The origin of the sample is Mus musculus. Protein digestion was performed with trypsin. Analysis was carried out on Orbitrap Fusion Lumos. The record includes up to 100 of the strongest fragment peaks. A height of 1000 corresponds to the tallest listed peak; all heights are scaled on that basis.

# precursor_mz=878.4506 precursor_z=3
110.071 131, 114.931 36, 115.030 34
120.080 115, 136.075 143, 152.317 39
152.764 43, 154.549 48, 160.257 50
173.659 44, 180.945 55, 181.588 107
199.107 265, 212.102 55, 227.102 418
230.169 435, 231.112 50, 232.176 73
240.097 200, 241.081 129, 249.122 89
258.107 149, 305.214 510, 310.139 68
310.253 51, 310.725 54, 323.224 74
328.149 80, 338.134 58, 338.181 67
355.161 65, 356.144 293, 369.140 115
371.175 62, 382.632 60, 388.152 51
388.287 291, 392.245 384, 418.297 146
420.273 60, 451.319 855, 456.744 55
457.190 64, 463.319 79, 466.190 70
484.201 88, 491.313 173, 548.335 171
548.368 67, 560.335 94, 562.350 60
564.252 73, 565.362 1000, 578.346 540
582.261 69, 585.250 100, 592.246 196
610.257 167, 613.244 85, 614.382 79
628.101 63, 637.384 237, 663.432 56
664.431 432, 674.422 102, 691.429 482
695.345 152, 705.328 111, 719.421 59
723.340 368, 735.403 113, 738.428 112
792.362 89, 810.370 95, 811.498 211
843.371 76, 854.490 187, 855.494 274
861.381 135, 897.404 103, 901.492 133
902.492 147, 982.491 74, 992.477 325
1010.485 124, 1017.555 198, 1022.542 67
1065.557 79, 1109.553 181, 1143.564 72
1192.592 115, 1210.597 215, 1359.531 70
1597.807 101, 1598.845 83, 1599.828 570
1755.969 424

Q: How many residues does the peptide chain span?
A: The peptide is 20 residues long.

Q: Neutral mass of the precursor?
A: By the relation M = (m/z − 1.00728) × 3, M is 2632.330 Da.

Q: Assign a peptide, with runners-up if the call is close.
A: EQQSHLSSIVTPEEQEFVNK[TMTpro]
Assignment confidence: secure

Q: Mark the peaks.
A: {"110.071": "immonium H", "120.080": "immonium F", "240.097": "b2-H2O", "241.081": "b2-NH3", "258.107": "b2", "305.214": "whole tag", "310.139": "int. TPE-H2O", "328.149": "int. TPE", "338.134": "int. PEE-H2O", "338.181": "int. SHL", "356.144": "int. PEE", "369.140": "b3-NH3", "451.319": "y1", "457.190": "int. TPEE", "484.201": "int. PEEQ", "548.335": "y2-NH3", "565.362": "y2", "582.261": "a5", "592.246": "b5-H2O", "610.257": "b5", "613.244": "int. PEEQE", "664.431": "y3", "695.345": "a6", "705.328": "b6-H2O", "723.340": "b6", "792.362": "b7-H2O", "810.370": "b7", "811.498": "y4", "897.404": "b8", "982.491": "a9", "992.477": "b9-H2O", "1010.485": "b9", "1109.553": "b10", "1192.592": "b11-H2O", "1210.597": "b11"}

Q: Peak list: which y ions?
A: y1, y2, y3 and y4.

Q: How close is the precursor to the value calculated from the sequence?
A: The calculated value is m/z 878.4508, and the resulting error is -0.2 ppm.